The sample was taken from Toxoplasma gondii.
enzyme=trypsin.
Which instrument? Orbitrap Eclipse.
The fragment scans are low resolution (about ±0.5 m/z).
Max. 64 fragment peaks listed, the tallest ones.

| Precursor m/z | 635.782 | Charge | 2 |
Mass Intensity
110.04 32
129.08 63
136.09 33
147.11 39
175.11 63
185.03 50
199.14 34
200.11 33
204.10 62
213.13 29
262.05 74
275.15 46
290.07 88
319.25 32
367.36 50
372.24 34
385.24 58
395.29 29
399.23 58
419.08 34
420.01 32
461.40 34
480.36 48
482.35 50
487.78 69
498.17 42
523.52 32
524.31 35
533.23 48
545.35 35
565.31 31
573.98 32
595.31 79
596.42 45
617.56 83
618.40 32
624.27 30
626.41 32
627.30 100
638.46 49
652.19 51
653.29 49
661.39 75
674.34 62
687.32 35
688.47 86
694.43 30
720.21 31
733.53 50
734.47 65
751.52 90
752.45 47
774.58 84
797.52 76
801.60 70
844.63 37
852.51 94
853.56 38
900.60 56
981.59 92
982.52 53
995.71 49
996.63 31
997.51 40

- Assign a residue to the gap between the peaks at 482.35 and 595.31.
  The match is leucine or isoleucine (L/I): gap 112.96, residue mass 113.08.

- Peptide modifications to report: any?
  Yes, namely carbamidomethylation on C1 and carbamidomethylation on C9.

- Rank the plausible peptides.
  C[Carbamidomethyl]EETGVLFC[Carbamidomethyl]R
Confidence in the match: secure, 99%

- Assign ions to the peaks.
  y7 at 852.51, y8 at 981.59, y6 at 751.52, b2 at 290.07, y4 at 595.31, a2 at 262.05, y1 at 175.11, y8 isotope at 982.52, y3 at 482.35, y6 isotope at 752.45, y7 isotope at 853.56, b3 at 419.08, y5 at 694.43

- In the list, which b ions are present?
  b2 and b3.